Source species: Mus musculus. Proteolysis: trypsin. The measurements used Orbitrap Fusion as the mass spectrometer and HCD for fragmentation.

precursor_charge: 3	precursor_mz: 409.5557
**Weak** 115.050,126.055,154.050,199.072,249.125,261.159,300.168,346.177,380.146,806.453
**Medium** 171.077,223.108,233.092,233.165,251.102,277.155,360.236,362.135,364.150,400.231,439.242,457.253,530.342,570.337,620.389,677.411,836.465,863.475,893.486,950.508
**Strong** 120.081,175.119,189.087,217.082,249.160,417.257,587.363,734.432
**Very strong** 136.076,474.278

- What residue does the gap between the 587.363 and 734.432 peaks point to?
  Gap of 147.069 observed, consistent with residue mass 147.068 for phenylalanine (F).

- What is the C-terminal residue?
  Arginine [R].

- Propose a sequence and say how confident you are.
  {"LYSEFLGK[+114.0429]R": "99%"}

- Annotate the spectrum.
  136.08 Imm-Y, 474.28 y3, 587.36 y4, 734.43 y5, 120.08 Imm-F, 249.16 a2, 217.08 int(SE), 417.26 y2, 189.09 int(SE-CO), 175.12 y1, 950.51 y7, 364.15 int(SEF), 863.48 y6, 223.11 int(YS-CO), 457.25 y3-NH3, 277.16 b2, 233.17 int(FL-CO), 233.09 int(YS-H2O), 362.14 int(YSE-H2O), 400.23 y2-NH3, 251.10 int(YS), 570.34 y4-NH3, 346.18 b3-H2O, 261.16 int(FL), 380.15 int(YSE), 199.07 int(SE-H2O), 300.17 int(GK[+114.0429])

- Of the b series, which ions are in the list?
  b2.

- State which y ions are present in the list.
  y1, y2, y3, y4, y5, y6 and y7.

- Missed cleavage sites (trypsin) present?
  The peptide contains none.

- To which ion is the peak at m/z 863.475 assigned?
  You are looking at y6 at m/z 863.475, which corresponds to the last 6 residues (EFLGKR), charge 1+.